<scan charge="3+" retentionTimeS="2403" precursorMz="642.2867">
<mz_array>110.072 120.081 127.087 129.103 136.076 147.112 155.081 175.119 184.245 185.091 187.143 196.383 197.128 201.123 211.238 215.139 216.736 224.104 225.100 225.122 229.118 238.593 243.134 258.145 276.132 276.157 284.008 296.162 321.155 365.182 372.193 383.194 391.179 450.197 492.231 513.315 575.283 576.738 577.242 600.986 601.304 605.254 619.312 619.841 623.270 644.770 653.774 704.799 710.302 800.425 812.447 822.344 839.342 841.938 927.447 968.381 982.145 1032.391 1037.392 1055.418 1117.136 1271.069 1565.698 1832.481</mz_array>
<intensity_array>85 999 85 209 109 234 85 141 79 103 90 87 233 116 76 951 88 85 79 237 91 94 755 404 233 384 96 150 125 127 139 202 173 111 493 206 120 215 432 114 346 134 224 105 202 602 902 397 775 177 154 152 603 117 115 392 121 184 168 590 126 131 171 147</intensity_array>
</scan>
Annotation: 120.081 is immonium F, 215.139 is a2, 653.774 is y12^2, 710.302 is y6, 243.134 is b2, 839.342 is y7, 644.770 is y12-H2O^2, 1055.418 is y9, 492.231 is y4, 258.145 is y2-H2O, 968.381 is y8, 276.157 is y2, 601.304 is b5-H2O, 225.122 is b2-H2O, 147.112 is y1, 276.132 is internal-FQ, 619.312 is b5, 576.738 is y10^2, 129.103 is y1-H2O, 623.270 is y5, 391.179 is y3, 1037.392 is y9-H2O, 372.193 is b3-H2O, 605.254 is y11^2, 185.091 is internal-PS, 127.087 is internal-PG-CO, 155.081 is internal-PG
First choice: ELFQTPGPSEESMTDEK (99%)
Mods: none | Chemical formula: C81H125N19O33S | Calculated monoisotopic mass: 1923.8408 Da | Mass error: -1.3 ppm | From protein: Proliferation marker protein Ki-67 (MKI67, P46013) | Taxon: Homo sapiens | Neutral mass: 1923.838 Da | Stretches of unproven order: E1-L2, F3-T5

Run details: The sample was taken from Homo sapiens. The enzyme used for digestion was trypsin. Fragmentation = HCD.